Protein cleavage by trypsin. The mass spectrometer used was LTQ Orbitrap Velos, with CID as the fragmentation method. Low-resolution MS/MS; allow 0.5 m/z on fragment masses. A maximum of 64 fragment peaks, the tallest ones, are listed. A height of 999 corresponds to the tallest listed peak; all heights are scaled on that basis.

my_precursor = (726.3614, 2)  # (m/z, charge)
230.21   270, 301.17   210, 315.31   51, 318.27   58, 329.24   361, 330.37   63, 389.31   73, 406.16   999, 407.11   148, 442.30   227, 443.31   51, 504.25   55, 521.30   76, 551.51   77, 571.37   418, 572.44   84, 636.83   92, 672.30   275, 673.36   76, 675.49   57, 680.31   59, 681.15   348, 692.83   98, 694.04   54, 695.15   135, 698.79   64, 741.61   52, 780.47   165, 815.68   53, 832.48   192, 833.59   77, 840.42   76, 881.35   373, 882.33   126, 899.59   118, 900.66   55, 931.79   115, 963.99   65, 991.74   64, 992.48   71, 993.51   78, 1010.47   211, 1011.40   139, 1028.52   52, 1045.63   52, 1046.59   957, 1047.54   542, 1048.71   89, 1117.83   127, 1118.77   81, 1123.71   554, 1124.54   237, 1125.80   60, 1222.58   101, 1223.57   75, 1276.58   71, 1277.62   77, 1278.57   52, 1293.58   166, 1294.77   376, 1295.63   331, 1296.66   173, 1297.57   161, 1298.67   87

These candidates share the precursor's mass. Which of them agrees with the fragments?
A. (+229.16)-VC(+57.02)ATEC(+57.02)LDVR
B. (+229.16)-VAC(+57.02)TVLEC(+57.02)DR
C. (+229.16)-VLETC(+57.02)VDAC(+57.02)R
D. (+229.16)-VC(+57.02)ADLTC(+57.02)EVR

C ((+229.16)-VLETC(+57.02)VDAC(+57.02)R). Matched fragment ions of the b and y series: 4 for A, 3 for B, 15 for C and 5 for D.

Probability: 99%
Peak labels: y3 +AC(+57.02)R = 406.16, y4 +D = 521.30, y6 +C(+57.02)V = 780.47, y7 +T = 881.35, y8 +E = 1010.47, y9 +L = 1123.71, b1 +(+229.16)-V = 329.24, b2 +L = 442.30, b3 +E = 571.37, b4 +T = 672.30, b5 +C(+57.02) = 832.48, b7 +VD = 1046.59, b9 +AC(+57.02) = 1277.62, y2-NH3 = 318.27, y3-NH3 = 389.31, y4-NH3 = 504.25, y8-H2O = 992.48, y8-NH3 = 993.51, b7-H2O = 1028.52, a1 = 301.17, y3 13C = 407.11, b2 13C = 443.31, b3 13C = 572.44, b4 13C = 673.36, b5 13C = 833.59, y7 13C = 882.33, y8 13C = 1011.40, b7 13C = 1047.54, y9 13C = 1124.54, b9 13C = 1278.57